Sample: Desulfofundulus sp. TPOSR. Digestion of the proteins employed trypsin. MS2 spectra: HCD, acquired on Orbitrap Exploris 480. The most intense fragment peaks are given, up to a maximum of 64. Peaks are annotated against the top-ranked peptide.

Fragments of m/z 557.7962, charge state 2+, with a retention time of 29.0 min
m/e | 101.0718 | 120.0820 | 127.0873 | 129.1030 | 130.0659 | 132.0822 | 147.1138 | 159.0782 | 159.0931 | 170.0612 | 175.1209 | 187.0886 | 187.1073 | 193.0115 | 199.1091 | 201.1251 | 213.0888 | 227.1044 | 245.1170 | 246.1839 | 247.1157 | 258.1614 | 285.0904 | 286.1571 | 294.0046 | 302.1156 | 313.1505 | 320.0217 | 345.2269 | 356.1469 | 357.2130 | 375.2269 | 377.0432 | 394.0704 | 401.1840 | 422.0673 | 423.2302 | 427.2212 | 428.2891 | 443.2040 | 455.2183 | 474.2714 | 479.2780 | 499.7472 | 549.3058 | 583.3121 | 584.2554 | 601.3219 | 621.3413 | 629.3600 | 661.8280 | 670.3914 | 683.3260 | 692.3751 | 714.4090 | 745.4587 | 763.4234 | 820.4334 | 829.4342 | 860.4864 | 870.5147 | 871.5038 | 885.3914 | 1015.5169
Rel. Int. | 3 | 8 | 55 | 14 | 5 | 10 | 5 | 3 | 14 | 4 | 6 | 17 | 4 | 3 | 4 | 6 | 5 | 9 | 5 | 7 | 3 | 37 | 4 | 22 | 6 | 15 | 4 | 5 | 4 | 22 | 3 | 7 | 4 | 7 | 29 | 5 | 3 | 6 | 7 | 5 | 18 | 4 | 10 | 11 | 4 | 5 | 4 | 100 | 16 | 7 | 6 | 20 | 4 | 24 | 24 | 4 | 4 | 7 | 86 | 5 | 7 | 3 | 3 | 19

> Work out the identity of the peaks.
147.1138 → y1+
246.1839 → y2+
375.2269 → y3+
601.3219 → y5+
714.4090 → y6+
829.4342 → y7+
1015.5169 → y8+
286.1571 → b2+
401.1840 → b3+
129.1030 → y1-H2O+
357.2130 → y3-H2O+
583.3121 → y5-H2O+
499.7472 → y8-NH3++
258.1614 → a2+
199.1091 → PE-CO internal
227.1044 → PE internal
302.1156 → WD internal
356.1469 → PEE internal
455.2183 → DIPE internal
159.0931 → Imm-W

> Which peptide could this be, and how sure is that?
1. VWDIPEEVK (high)

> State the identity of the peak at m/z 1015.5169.
Peak m/z 1015.5169 -> y8+: the last 8 residues (WDIPEEVK), charge 1+.

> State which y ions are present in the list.
y1, y2, y3, y5, y6, y7 and y8.

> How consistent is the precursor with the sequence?
Calc. m/z 557.7926, error +6.5 ppm.